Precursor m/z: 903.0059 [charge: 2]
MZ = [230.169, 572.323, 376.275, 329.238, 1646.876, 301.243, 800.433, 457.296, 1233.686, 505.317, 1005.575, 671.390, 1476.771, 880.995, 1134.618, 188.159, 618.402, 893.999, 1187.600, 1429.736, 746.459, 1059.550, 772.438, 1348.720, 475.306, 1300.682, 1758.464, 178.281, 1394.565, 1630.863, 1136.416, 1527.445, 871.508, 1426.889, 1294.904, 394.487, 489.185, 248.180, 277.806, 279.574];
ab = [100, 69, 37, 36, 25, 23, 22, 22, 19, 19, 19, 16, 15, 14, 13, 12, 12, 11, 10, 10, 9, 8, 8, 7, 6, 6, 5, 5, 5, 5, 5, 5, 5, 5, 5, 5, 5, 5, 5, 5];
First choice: (tmt)-VQDVETGTQLEK(tmt)
Estimated confidence: high, 99%
Chemical formula: C72[13C]8H135N17[15N]2O27 | Calculated mass: 1803.9984 Da | Bond coverage: 9 of 11 | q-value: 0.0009 | Precursor neutral mass: 1803.997 Da | Specificity: one end was not made by the enzyme | Order not shown by the fragments: T6-T8
Matched peaks: 230.169 is intact tag, 301.243 is a1, 329.238 is b1, 376.275 is y1, 457.296 is b2, 505.317 is y2, 572.323 is b3, 618.402 is y3, 671.390 is b4, 746.459 is y4, 772.438 is a5, 800.433 is b5, 893.999 is parent-H2O++, 1005.575 is y7, 1059.550 is b8, 1134.618 is y8, 1187.600 is b9, 1233.686 is y9, 1300.682 is b10, 1348.720 is y10, 1429.736 is b11, 1476.771 is y11

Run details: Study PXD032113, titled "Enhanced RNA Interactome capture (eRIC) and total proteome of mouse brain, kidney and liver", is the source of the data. Sample source (organism): Mus musculus. Experimental condition: strain: C57BL/6J; genotype: wild type. Digested with trypsin. Spectrometer: Orbitrap Fusion Lumos.